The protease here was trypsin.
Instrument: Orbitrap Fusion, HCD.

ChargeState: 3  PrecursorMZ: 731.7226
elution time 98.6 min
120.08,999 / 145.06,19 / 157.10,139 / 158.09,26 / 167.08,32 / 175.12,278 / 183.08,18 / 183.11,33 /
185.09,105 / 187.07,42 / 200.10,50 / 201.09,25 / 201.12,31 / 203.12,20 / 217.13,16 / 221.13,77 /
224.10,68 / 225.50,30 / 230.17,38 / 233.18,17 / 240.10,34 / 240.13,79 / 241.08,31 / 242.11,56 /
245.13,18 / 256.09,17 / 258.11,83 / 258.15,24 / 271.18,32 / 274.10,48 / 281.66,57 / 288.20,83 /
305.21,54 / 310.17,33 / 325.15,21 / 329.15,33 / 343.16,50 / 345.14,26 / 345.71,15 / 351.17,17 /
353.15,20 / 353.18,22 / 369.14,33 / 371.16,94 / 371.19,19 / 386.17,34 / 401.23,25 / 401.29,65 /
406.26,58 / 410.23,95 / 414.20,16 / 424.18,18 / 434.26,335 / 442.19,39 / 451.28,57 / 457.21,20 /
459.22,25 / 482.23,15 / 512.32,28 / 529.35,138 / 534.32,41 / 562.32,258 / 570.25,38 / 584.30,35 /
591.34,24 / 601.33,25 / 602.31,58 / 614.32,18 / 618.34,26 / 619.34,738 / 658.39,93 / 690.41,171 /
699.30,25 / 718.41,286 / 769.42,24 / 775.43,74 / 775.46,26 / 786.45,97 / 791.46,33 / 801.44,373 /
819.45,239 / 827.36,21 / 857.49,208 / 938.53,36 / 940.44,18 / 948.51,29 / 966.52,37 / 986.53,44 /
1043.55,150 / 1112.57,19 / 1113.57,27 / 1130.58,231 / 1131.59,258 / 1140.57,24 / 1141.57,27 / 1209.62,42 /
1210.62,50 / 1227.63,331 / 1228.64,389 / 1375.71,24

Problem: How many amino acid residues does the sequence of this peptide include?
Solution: It contains 17 residues.

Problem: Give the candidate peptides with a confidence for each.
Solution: [TMTpro]-EQGVTFPSGEAQEQLIR (very strong)

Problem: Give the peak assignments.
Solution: 120.08 [imm. F] | 145.06 [internal SG] | 157.10 [internal GV] | 158.09 [y1-NH3] | 167.08 [internal PS-H2O] | 175.12 [y1] | 183.08 [internal EA-H2O] | 183.11 [internal VT-H2O] | 185.09 [internal PS] | 187.07 [internal GE] | 200.10 [internal AQ] | 201.09 [internal EA] | 201.12 [internal VT] | 217.13 [internal FP-CO] | 224.10 [internal PSG-H2O] | 240.10 [internal QE-H2O] | 240.13 [internal GVT-H2O] | 242.11 [internal PSG] | 245.13 [internal FP] | 256.09 [internal SGE-H2O] | 258.11 [internal QE] | 258.15 [internal GVT] | 271.18 [y2-NH3] | 274.10 [internal SGE] | 288.20 [y2] | 305.21 [tag ion] | 329.15 [internal EAQ] | 345.14 [internal SGEA] | 353.18 [internal EQL-H2O] | 371.16 [internal PSGE] | 371.19 [internal EQL] | 386.17 [internal QEQ] | 401.29 [y3] | 406.26 [a1] | 434.26 [b1] | 442.19 [internal PSGEA] | 457.21 [internal AQEQ] | 512.32 [y4-NH3] | 529.35 [y4] | 534.32 [a2] | 562.32 [b2] | 570.25 [internal PSGEAQ] | 591.34 [a3] | 601.33 [b3-H2O] | 602.31 [b3-NH3] | 614.32 [y11^2] | 619.34 [b3] | 658.39 [y5] | 690.41 [a4] | 718.41 [b4] | 769.42 [y6-NH3] | 786.45 [y6] | 791.46 [a5] | 801.44 [b5-H2O] | 819.45 [b5] | 857.49 [y7] | 938.53 [a6] | 948.51 [b6-H2O] | 966.52 [b6] | 986.53 [y8] | 1043.55 [y9] | 1112.57 [y10-H2O] | 1130.58 [y10] | 1131.59 [y10 13C] | 1209.62 [y11-H2O] | 1210.62 [y11-H2O 13C] | 1227.63 [y11] | 1228.64 [y11 13C]

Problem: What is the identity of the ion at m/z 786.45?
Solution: The m/z 786.45 peak is y6, meaning the last 6 residues (QEQLIR), charge 1+.

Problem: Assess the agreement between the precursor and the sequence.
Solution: m/z (calc) = 731.7205; error = +2.8 ppm.